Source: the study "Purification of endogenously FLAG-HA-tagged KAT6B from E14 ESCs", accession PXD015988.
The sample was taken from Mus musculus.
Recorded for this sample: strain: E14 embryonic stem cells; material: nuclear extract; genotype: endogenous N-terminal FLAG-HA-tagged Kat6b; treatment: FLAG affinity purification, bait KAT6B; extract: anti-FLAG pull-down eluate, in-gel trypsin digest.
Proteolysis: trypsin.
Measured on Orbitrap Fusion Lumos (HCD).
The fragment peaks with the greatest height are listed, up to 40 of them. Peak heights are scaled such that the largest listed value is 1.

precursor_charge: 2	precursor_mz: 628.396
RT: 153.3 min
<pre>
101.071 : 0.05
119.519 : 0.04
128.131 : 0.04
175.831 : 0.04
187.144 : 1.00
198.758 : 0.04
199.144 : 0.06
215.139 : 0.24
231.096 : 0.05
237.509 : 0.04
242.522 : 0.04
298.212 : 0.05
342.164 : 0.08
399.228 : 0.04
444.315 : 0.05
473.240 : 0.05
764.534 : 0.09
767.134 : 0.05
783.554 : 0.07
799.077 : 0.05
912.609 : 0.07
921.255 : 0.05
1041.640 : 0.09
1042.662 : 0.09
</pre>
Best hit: TIEELLLAILK
Posterior probability: 90%
Molecular formula: C59H106N12O17
Theoretical neutral mass: 1254.7799 Da
Cleavages seen: 3 of 10
Source protein: Nucleolar pre-ribosomal-associated protein 1 (Urb1, Q571H0)
Residues: 1004-1014
Precursor neutral mass: 1254.777 Da
Stretches of unproven order: T1-I2, E4-L7, A8-K11
Assignments: y4 (444.315), y8 (912.609), y9 (1041.640), b2 (215.139), a2 (187.144), int(LLA) (298.212)